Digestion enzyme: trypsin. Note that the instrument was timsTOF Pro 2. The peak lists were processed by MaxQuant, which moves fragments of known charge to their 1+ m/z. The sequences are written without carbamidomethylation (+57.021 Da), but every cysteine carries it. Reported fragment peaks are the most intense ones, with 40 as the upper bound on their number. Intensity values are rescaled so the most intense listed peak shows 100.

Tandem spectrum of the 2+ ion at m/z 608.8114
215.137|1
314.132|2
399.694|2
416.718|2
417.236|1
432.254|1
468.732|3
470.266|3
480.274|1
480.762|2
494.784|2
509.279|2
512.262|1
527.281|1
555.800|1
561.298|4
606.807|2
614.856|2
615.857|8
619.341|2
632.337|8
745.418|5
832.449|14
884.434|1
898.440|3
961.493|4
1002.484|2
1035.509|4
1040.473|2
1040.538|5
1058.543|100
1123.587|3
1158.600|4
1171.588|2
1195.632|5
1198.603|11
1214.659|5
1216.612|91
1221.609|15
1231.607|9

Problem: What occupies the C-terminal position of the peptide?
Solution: Arginine (R).

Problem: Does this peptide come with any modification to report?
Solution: No modification to report.

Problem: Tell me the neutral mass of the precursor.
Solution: It comes to 1215.608 Da, via (m/z − 1.00728) × 2.

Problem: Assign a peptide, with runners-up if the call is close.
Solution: {"GTPESLAEKER": "99%"}

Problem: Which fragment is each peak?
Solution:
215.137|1 none
314.132|2 internal PES
399.694|2 none
416.718|2 none
417.236|1 none
432.254|1 y3
468.732|3 none
470.266|3 none
480.274|1 none
480.762|2 none
494.784|2 none
509.279|2 none
512.262|1 none
527.281|1 none
555.800|1 none
561.298|4 y4
606.807|2 none
614.856|2 none
615.857|8 none
619.341|2 none
632.337|8 y5
745.418|5 y6
832.449|14 y7
884.434|1 none
898.440|3 none
961.493|4 y8
1002.484|2 none
1035.509|4 none
1040.473|2 none
1040.538|5 y9-H2O
1058.543|100 y9
1123.587|3 none
1158.600|4 none
1171.588|2 none
1195.632|5 none
1198.603|11 none
1214.659|5 none
1216.612|91 parent
1221.609|15 none
1231.607|9 none

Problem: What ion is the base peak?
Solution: The signal at m/z 1058.543 is annotated y9: the last 9 residues (PESLAEKER), charge 1+.

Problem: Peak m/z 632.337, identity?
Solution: Ion: y5. m/z: 632.337. Corresponds to the last 5 residues (AEKER), charge 1+.

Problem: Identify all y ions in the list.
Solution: y3, y4, y5, y6, y7, y8 and y9.

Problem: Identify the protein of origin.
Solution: Transcription factor SOX-5 (Sox5, P35710), residues 190 to 200; number of other genes with the same peptide: 1.